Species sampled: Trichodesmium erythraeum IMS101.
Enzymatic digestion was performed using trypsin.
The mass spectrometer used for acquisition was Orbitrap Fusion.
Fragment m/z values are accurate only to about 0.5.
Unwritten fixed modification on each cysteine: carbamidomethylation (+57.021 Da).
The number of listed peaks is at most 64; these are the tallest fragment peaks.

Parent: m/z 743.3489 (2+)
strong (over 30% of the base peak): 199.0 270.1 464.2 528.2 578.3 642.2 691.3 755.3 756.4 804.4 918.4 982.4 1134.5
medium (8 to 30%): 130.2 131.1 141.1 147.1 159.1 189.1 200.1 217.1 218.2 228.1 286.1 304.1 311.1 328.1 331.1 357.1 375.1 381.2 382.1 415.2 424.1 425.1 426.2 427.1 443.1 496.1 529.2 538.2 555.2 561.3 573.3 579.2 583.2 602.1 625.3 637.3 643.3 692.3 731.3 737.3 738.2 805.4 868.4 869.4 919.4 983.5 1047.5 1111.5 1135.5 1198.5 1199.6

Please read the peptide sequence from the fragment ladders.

A neutral mass of 1484.683 Da follows from the precursor at m/z 743.3489 with charge 2+.

From the C-terminus, the y series, with water plus one proton (19.018) as its origin:
y1 147.1: +128.1 = K/Q
y3 381.2: +234.1 = a gap consistent with A + Y, or F + S, or H + P, or M(+15.99) + S
y4 528.2: +147.0 = a mass that would fit F, or M(+15.99)
y5 642.2: +114.0 = N
y6 755.3: +113.1 = L/I
y7 868.4: +113.1 = L/I
y8 982.4: +114.0 = N
y9 1111.5: +129.1 = E
y10 1198.5: +87.0 = S
Interval from the last y ion to the full peptide (MH+): 287.2 = a gap consistent with M + R, or T + W

From the N-terminus, the b series, with one proton (1.007) as its origin:
b2 159.1: +158.1 = a gap consistent with A + S, or G + T
b4 375.1: +216.0 = a gap consistent with D + T, or E + S
b? 731.3: +356.2 = an unread stretch

Given the precursor mass, the b ion at 159.1 and the y ion at 1198.5 break bonds that are 129.1 apart: E

Result: <gap 158.1>ESENLLN<gap 147.0><gap 234.1>(K/Q), incomplete where a mass is shown. Read L as L or I.

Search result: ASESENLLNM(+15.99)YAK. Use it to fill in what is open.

AS accounts for the 158.1 gap (calc. 158.069).
M(+15.99) accounts for the 147.0 gap (calc. 147.035).
YA accounts for the 234.1 gap (calc. 234.100).
Total: 1484.682 Da calculated, 1484.683 Da from the precursor.

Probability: 0.99
Interpreted peaks: 147.1 [y1] | 381.2 [y3] | 528.2 [y4] | 642.2 [y5] | 755.3 [y6] | 868.4 [y7] | 982.4 [y8] | 1111.5 [y9] | 1198.5 [y10] | 159.1 [b2] | 375.1 [b4] | 731.3 [b7] | 625.3 [y5-NH3] | 141.1 [b2-H2O] | 270.1 [b3-H2O] | 357.1 [b4-H2O] | 131.1 [a2] | 643.3 [y5 M+1] | 756.4 [y6 M+1] | 869.4 [y7 M+1] | 983.5 [y8 M+1] | 1199.6 [y10 M+1]